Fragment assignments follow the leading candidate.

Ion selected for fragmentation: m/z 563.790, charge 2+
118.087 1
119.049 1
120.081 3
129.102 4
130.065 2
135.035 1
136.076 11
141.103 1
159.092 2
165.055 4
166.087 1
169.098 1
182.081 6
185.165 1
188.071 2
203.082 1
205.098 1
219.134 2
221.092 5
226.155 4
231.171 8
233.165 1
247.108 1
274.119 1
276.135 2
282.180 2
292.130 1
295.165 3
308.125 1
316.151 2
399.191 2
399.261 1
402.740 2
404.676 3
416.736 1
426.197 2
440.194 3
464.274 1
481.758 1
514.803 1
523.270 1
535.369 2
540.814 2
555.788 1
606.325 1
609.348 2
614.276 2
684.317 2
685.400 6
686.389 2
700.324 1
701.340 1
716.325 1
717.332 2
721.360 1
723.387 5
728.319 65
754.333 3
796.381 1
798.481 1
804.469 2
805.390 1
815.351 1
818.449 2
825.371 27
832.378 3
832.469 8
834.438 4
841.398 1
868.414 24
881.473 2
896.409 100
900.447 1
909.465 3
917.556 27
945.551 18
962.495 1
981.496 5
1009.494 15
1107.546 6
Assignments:
118.09	y1
231.17	y2
399.26	y4
614.28	b4
728.32	b5
825.37	b6
896.41	b7
1009.49	b8
404.68	b6-NH3++
440.19	b7-NH3++
700.32	a5
868.41	a7
981.50	a8
141.10	internal PA-CO
169.10	internal PA
282.18	internal PAI
136.08	imm Y
Plausible peptides:
1. YRYMNPAIV: confident
Mods: none; Molecular formula: C52H79N13O13S; Calculated mass: 1125.5641 Da; Matched intensity: 60%; Backbone bonds with an ion: 5 of 8; Residues whose order the peaks leave open: Y1-M4

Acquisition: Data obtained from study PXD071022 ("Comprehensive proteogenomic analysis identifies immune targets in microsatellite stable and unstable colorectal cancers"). Organism: Homo sapiens. Experimental condition: material: primary tumor tissue (colon); clinical group: colorectal adenocarcinoma; extract: HLA class I peptides (W6/32 immunoprecipitation). Data were acquired on peptides that had not been treated with a protease. The instrument in this experiment was Orbitrap Ascend.